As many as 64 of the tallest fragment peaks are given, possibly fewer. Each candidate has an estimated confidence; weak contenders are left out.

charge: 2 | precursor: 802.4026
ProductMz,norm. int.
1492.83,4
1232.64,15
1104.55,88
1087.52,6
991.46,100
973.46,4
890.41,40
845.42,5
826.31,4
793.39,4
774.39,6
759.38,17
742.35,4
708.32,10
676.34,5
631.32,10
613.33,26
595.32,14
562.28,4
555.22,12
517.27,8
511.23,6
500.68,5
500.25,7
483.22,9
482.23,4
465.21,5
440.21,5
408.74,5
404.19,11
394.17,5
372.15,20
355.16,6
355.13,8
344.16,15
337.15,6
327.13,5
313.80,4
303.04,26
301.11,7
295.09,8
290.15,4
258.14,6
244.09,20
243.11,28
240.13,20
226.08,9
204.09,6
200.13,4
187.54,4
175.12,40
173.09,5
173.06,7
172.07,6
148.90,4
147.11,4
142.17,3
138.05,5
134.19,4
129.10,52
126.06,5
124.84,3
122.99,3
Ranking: {"AGNEKLTMQNLNDR": "very high"}
Formula: C64H110N22O24S
Theoretical neutral mass: 1602.7784 Da
Mass error: +7.6 ppm
Matched intensity: 69%
Backbone bonds with an ion: 11 of 13
Species: Homo sapiens
Order not fixed by the main ion series: A1-N3
Ion assignments:
175.12  y1
290.15  y2
404.19  y3
517.27  y4
631.32  y5
759.38  y6
890.41  y7
991.46  y8
1104.55  y9
1232.64  y10
243.11  b3
372.15  b4
500.25  b5
613.33  b6
845.42  b8
1087.52  b10
742.35  y6-NH3
226.08  b3-NH3
355.13  b4-NH3
482.23  b5-H2O
483.22  b5-NH3
595.32  b6-H2O
344.16  a4
793.39  precursor-H2O²⁺
172.07  internal GN
240.13  internal EK-H2O
244.09  internal NE
258.14  internal EK
301.11  internal GNE

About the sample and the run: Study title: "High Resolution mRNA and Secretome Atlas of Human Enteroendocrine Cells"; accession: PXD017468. Species: Homo sapiens. Conditions of this sample: material: organoid conditioned medium; treatment: forskolin; dose: 10 µM; time: 24 h secretion after 5 days differentiation; extract: 10 kDa filtrate, endogenous peptides. The protease used was trypsin. Data were collected with HCD fragmentation on Q Exactive HF.